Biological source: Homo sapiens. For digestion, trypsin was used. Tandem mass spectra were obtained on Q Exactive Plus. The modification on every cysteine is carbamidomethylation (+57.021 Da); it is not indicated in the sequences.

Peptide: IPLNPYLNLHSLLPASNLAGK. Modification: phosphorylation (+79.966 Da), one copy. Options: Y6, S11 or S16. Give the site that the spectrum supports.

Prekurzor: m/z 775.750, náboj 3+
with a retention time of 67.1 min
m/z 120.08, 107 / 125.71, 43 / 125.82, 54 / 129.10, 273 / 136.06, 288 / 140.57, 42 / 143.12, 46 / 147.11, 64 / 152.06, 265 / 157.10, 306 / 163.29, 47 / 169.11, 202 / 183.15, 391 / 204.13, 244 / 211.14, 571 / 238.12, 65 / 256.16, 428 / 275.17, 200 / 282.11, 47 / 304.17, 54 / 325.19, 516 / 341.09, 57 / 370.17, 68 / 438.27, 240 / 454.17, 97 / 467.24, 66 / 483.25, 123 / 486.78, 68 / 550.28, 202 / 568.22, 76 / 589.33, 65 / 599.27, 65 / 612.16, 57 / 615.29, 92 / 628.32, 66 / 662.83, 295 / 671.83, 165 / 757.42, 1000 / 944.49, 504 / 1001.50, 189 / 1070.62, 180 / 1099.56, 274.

A modification at Y6 accounts for b10++ at 628.32 and y11 at 1070.62, whereas one at S11 does not. The evidence from b11++ at 671.83, y8 at 757.42 and y11 at 1070.62 fits Y6 and not S16. The modification lies on Y6, hence IPLNPY[Phospho]LNLHSLLPASNLAGK.

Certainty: 99%
Peak assignments: 129.10 y1-H2O, 147.11 y1, 183.15 a2, 204.13 y2, 211.14 b2, 275.17 y3, 325.19 internal-PLN, 341.09 internal-PY[Phospho], 370.17 internal-PASN, 438.27 b4, 483.25 internal-PASNL, 568.22 internal-LNPY[Phospho], 589.33 y6, 628.32 b10++, 662.83 b11-H2O++, 671.83 b11++, 757.42 y8, 944.49 y17++, 1001.50 y18++, 1070.62 y11